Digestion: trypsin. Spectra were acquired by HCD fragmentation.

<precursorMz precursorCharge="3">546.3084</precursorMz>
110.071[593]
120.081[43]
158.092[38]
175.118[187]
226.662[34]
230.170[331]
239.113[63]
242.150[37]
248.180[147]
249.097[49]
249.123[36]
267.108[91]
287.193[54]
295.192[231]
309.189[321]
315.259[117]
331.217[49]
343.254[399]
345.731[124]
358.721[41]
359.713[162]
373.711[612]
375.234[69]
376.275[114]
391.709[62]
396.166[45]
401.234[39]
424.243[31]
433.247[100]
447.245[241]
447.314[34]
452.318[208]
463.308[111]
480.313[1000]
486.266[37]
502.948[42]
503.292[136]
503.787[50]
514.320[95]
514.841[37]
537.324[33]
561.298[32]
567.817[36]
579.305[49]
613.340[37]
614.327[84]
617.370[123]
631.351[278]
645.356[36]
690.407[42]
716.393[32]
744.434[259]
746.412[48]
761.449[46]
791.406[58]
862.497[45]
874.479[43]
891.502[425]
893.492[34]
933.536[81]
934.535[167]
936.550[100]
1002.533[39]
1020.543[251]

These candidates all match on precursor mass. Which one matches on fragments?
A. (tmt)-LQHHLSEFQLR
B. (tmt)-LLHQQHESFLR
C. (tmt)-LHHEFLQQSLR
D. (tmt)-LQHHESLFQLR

Best fit: C

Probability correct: 0.99
Fragment annotation: b2 (480.313) | b4²⁺ (373.711) | Imm-H (110.071) | y7 (891.502) | b1 (343.254) | whole tag (230.170) | b3²⁺ (309.189) | y5 (631.351) | y6 (744.434) | y8 (1020.543) | b5²⁺ (447.245) | a2 (452.318) | y1 (175.118) | y4 (503.292) | b3 (617.370) | a1 (315.259) | int(HE) (267.108) | y5-NH3 (614.327) | y3 (375.234) | int(HE-CO) (239.113) | b6²⁺ (503.787) | int(HE-H2O) (249.097) | y9²⁺ (579.305) | b4 (746.412) | y7-NH3 (874.479) | Imm-F (120.081) | y8-H2O (1002.533) | y1-NH3 (158.092) | y4-NH3 (486.266) | y5-H2O (613.340) | int(LQ) (242.150) | b7²⁺ (567.817)